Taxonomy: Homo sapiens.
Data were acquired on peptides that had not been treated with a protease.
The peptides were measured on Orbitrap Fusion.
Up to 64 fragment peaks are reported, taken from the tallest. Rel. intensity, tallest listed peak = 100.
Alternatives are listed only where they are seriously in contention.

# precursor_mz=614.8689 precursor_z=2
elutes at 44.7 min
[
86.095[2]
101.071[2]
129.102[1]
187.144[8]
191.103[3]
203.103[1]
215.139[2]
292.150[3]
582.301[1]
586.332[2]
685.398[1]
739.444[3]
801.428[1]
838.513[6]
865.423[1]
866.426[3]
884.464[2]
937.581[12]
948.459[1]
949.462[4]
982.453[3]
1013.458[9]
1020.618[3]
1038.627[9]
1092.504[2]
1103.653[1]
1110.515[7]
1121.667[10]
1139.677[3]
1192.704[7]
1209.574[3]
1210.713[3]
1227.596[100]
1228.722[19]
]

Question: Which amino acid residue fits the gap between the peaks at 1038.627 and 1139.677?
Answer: Here the gap is 101.050, a match for threonine (T) with its residue mass of 101.048.

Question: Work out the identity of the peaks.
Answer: y(2) at 191.103, y(3) at 292.150, b(6) at 739.444, b(7) at 838.513, b(8) at 937.581, b(9) at 1038.627, b(10) at 1139.677, b(9)-H2O at 1020.618, b(10)-H2O at 1121.667, prec at 1228.722, imm. L/I at 86.095, imm. Q at 101.071

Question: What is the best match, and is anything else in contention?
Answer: {"KLIQQQVVTTA": "99%"}

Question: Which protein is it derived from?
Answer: E1A-binding protein p400 (EP400, Q96L91), residues 3103 to 3113.

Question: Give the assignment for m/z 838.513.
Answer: m/z 838.513, ion b(7), the first 7 residues (KLIQQQV), charge 1+.